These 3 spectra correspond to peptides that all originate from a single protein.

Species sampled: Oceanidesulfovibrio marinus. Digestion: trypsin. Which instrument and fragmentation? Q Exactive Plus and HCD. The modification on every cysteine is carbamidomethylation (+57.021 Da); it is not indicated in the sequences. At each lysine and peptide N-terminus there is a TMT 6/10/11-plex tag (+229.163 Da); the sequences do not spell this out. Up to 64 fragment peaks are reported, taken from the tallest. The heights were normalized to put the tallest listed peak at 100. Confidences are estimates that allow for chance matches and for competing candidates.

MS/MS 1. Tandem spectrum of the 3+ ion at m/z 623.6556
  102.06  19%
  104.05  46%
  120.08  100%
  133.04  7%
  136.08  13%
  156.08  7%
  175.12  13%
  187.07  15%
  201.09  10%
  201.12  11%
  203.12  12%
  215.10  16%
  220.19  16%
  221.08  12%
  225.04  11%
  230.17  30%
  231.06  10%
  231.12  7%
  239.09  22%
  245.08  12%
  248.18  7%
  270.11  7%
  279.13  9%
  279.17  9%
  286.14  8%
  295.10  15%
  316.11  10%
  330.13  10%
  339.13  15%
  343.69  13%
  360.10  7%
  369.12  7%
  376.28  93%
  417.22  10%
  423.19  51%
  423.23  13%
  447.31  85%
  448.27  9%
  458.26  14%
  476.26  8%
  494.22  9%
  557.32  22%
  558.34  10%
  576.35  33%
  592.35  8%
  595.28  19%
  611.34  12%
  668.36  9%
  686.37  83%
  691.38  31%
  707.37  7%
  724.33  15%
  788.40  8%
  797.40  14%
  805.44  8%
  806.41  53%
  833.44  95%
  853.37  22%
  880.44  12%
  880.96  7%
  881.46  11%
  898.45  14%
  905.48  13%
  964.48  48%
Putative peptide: NNVEFMVDDEAK
How sure: high, 99%
Annotation: 102.06 imm E, 104.05 imm M, 120.08 imm F, 201.09 int(EA), 203.12 int(MV-CO), 215.10 int(VD), 230.17 tag ion, 231.06 int(DD), 231.12 int(MV), 245.08 int(DE), 316.11 int(DEA), 330.13 int(VDD), 360.10 int(DDE), 376.28 y1, 447.31 y2, 458.26 b2, 557.32 b3, 558.34 y3-H2O, 576.35 y3, 668.36 b4-H2O, 686.37 b4, 691.38 y4, 788.40 y5-H2O, 805.44 a5, 806.41 y5, 833.44 b5, 905.48 y6, 964.48 b6

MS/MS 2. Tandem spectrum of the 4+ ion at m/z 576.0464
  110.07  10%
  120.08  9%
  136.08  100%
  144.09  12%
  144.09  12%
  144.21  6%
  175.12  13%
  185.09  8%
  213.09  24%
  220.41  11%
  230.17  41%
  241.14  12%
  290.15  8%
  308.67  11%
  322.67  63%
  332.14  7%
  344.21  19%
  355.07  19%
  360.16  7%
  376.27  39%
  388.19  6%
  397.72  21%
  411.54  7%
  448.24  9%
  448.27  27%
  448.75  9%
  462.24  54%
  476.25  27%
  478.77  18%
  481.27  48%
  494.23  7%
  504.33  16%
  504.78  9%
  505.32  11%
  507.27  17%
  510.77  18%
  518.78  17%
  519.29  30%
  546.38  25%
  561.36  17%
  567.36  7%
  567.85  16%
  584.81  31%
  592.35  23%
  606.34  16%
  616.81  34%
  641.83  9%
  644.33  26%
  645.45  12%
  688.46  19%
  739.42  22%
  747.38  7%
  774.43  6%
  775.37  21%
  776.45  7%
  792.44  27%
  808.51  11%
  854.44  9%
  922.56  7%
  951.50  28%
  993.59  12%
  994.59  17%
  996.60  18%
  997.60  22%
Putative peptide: AFISSGYNPDKPM(+15.99)EDR
How sure: high, 99%
Annotation: 120.08 imm F, 136.08 imm Y, 175.12 y1, 230.17 tag ion, 290.15 y2, 332.14 y5^2, 411.54 y8^3, 448.27 b2, 478.77 y6-CH4SO^2, 510.77 y6^2, 561.36 b3, 584.81 y8-CH4SO^2, 616.81 y8^2, 774.43 b6-H2O, 792.44 b6

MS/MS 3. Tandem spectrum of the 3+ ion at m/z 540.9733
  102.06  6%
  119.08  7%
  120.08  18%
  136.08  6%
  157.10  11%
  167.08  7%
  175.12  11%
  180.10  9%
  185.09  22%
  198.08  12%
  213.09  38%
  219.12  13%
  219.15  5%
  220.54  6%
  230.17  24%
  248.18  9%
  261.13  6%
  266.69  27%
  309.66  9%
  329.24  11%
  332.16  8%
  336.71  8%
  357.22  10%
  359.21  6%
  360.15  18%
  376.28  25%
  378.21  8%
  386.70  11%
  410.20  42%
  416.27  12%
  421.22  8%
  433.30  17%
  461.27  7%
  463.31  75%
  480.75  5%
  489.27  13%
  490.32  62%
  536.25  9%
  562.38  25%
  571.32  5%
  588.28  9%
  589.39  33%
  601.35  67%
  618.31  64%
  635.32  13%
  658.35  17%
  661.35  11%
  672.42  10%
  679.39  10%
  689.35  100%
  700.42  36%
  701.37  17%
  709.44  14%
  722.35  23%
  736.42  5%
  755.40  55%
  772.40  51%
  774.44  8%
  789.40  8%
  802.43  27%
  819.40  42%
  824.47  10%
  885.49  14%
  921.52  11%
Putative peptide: EGDGIAIM(+15.99)VGGK
How sure: high, 99%
Annotation: 102.06 imm E, 230.17 tag ion, 359.21 b1, 376.28 y1, 416.27 y2-NH3, 433.30 y2, 490.32 y3, 588.28 b4, 589.39 y4, 672.42 y5-CH4SO, 701.37 b5, 736.42 y5, 772.40 b6, 885.49 b7
Likely co-fragmented peptide: VCEALPSVDM(+15.99)VR (3+, m/z 540.95): 175.12 y1, 421.22 y3, 489.27 b2, 536.25 y4, 618.31 b3, 635.32 y5, 689.35 b4, 722.35 y6, 802.43 b5, 819.40 y7

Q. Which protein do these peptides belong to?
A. Dissimilatory-type sulfite reductase subunit beta (dsrB, A0A6P1ZKV4).

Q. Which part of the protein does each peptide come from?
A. AFISSGYNPDKPMEDR (2-17), NNVEFMVDDEAK (99-110), EGDGIAIMVGGK (277-288).

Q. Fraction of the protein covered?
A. 10% of the sequence (40 out of 386 residues).